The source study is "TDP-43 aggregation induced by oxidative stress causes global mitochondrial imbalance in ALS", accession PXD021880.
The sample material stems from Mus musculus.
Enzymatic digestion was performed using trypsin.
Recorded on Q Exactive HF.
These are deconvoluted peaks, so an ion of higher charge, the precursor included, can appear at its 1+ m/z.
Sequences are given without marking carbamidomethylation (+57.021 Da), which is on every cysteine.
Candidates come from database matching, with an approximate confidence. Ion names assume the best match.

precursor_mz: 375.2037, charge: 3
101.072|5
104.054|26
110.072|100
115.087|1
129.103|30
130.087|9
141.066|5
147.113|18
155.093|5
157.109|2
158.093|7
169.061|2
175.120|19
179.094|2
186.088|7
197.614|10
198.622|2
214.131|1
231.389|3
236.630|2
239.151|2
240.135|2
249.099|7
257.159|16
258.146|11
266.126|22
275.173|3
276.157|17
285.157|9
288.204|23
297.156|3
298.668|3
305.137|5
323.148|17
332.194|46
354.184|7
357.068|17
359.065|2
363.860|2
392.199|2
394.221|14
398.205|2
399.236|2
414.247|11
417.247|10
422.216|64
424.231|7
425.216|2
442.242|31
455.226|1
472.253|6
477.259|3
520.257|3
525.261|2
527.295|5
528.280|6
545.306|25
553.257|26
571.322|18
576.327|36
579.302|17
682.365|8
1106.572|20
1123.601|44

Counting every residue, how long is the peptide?
9 amino acid residues.

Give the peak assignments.
175.12,y1+
288.20,y2+
417.25,y3+
545.31,y4+
682.37,y5+
442.24,b4+
579.30,b5+
354.18,b6++
157.11,y1-H2O+
158.09,y1-NH3+
399.24,y3-H2O+
527.30,y4-H2O+
528.28,y4-NH3+
424.23,b4-H2O+
425.22,b4-NH3+
414.25,a4+
1123.60,parent+
101.07,Q immonium
110.07,H immonium

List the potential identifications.
RTPSHQELR [99%]